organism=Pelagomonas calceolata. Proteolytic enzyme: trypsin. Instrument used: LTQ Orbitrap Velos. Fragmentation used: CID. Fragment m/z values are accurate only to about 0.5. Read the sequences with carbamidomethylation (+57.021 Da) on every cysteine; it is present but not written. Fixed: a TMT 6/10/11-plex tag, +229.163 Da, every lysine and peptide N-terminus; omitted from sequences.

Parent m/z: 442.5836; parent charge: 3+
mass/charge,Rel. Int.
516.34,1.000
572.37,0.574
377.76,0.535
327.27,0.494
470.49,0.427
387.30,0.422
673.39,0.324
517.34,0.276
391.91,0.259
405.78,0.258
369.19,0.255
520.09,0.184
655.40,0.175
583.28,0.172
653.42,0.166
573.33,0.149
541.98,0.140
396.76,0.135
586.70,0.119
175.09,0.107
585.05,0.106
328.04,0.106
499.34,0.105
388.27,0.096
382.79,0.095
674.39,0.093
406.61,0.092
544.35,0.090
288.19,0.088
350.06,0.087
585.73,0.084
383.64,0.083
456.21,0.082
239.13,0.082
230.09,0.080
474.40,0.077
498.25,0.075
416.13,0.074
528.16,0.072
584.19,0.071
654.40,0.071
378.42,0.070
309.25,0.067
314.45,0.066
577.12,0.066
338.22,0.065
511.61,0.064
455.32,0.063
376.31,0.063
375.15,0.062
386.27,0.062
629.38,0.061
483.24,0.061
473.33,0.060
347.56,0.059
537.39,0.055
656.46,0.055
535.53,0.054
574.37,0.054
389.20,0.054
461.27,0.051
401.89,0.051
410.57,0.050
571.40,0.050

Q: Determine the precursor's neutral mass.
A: 1324.729 Da, found by subtracting 1.00728 from the m/z and multiplying the difference by 3.

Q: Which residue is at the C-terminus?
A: Arginine, symbol R.

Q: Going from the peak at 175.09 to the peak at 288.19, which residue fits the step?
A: A difference of 113.10 is observed; it matches leucine or isoleucine (L/I), residue mass 113.08.

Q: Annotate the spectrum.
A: 175.09 = y1; 288.19 = y2; 327.27 = y5++; 377.76 = y6++; 386.27 = b2; 387.30 = y3; 388.27 = y3 iso1; 396.76 = b6-H2O++; 405.78 = b6++; 470.49 = b7++; 499.34 = y9++ or y4-NH3; 516.34 = y4; 517.34 = y4 iso1; 520.09 = b8++; 544.35 = a4; 572.37 = b4; 573.33 = b4 iso1; 653.42 = y5; 654.40 = y5 iso1; 655.40 = b5-H2O; 656.46 = b5-H2O iso1; 673.39 = b5; 674.39 = b5 iso1

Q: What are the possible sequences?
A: VGGETHEVIR
Probability: 99%

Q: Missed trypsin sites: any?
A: None were missed.